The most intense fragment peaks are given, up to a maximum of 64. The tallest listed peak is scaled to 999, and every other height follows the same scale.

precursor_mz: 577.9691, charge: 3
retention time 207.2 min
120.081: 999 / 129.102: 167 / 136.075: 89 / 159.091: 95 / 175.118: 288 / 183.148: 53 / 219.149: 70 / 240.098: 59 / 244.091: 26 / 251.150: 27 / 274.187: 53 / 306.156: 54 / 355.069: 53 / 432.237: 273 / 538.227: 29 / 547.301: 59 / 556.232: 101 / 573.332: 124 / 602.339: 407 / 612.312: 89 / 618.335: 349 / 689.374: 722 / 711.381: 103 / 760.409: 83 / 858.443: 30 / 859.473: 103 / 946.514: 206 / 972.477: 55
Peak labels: 175.12 [y1 +R]; 432.24 [y3 +WA]; 602.34 [y5 +GL]; 689.37 [y6 +S]; 760.41 [y7 +A]; 612.31 [b5]; 711.38 [b6 +V]; 858.44 [b7 +F]; 219.15 [a2]; 251.15 [internal-LH]; 120.08 [Imm-F]; 159.09 [Imm-W]
Possible sequences:
1) FVLHDVFNASGLWAR (prob. 99%)
Modifications: none | Elemental formula: C82H118N22O20 | Calculated monoisotopic mass: 1730.8893 Da | Mass error: -2.2 ppm | Share of listed intensity explained: 67% | Backbone bonds with an ion: 8 of 14 | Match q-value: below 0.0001 | Neutral mass: 1730.885 Da | Stretches of unproven order: F1-D5, G11-L12, W13-A14

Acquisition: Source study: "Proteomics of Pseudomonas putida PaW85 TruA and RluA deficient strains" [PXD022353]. Derived from Pseudomonas putida KT2440. The study asks how loss of the tRNA pseudouridine synthases TruA or RluA changes the proteome of Pseudomonas putida, in relation to an elevated mutation frequency. Wild-type, truA deletion and rluA deletion strains were grown in three independent cultures each to mid-log phase and compared by label-free whole-cell proteomics. Conditions of this sample: strain: PaW85 (KT2440 isogenic); material: whole cells; genotype: wild type; medium: M9 glucose + casamino acids; time: mid-log phase. Proteins were cut into peptides with trypsin. These spectra were measured on LTQ Orbitrap XL.